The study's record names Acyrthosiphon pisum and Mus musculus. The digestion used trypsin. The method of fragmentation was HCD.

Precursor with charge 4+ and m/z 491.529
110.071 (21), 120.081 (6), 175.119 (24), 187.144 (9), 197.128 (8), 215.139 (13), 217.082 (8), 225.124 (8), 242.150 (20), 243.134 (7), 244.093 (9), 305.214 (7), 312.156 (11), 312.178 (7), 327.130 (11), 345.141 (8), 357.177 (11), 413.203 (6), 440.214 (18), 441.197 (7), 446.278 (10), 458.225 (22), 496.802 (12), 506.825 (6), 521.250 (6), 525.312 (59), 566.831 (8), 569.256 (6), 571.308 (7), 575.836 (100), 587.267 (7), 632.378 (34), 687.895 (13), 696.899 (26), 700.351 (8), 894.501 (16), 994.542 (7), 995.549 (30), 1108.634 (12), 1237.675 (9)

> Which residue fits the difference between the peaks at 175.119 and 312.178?
They sit 137.059 apart, and that matches histidine (H) (residue mass 137.059).

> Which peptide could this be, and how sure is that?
{"IQDTIEITGTFK(+304.21)HR": "99%"}

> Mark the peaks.
575.836 → y7 2+
525.312 → y6 2+
632.378 → y8 2+
696.899 → y9 2+
175.119 → y1
458.225 → b4
110.071 → H immonium
242.150 → b2
440.214 → b4-H2O
215.139 → internal TI
687.895 → y9-H2O 2+
496.802 → y5 2+
327.130 → internal QDT-H2O
357.177 → b3
446.278 → y4 2+
187.144 → internal TI-CO
244.093 → internal QD
566.831 → y7-H2O 2+
700.351 → b6
345.141 → internal QDT
197.128 → internal TI-H2O
217.082 → internal DT
225.124 → b2-NH3
571.308 → b5
243.134 → internal IE
441.197 → b4-NH3
312.178 → y2
305.214 → intact tag
120.081 → F immonium

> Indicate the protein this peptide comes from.
Long-chain fatty acid transport protein 2 (Slc27a2, O35488, Mus musculus), residues 561 to 574.

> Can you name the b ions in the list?
b2, b3, b4, b5 and b6.

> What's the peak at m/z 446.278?
That's y4 2+ at m/z 446.278, in other words the last 4 residues (FKHR), charge 2+.

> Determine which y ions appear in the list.
y1, y2, y4, y5, y6, y7, y8 and y9.